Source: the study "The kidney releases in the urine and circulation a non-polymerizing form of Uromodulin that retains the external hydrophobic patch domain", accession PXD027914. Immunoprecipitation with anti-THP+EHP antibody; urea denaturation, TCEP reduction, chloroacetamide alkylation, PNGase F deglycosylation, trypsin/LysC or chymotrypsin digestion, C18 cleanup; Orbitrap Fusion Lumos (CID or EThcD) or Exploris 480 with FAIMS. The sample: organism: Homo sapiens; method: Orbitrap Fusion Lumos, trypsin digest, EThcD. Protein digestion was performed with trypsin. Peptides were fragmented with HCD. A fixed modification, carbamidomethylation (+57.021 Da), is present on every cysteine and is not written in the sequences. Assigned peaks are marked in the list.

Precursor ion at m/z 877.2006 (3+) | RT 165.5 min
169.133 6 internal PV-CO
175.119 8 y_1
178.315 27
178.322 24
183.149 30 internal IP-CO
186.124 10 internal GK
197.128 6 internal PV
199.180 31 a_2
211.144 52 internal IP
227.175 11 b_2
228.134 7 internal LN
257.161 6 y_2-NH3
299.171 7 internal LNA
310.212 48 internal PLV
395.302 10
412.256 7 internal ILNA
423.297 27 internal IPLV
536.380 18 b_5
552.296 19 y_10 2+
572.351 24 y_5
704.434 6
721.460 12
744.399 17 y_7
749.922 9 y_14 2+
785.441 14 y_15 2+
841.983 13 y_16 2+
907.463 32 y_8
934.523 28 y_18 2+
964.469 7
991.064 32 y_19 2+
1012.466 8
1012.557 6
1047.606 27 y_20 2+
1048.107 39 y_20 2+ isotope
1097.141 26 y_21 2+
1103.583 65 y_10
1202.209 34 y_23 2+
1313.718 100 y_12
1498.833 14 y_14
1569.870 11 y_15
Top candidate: LIPLVILNALAGKPLPVYGDGLQVR
How sure: 99%
Close rivals: nothing close
Mods: none
Chemical formula: C124H209N31O31
Monoisotopic mass: 2628.5731 Da
Explained intensity: 88%
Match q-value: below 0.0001
Measured neutral mass: 2628.580 Da
Order not shown by the fragments: P3-L4, N8-A9, G12-K13, P14-L15, P16-V17, G19-D20, G21-V24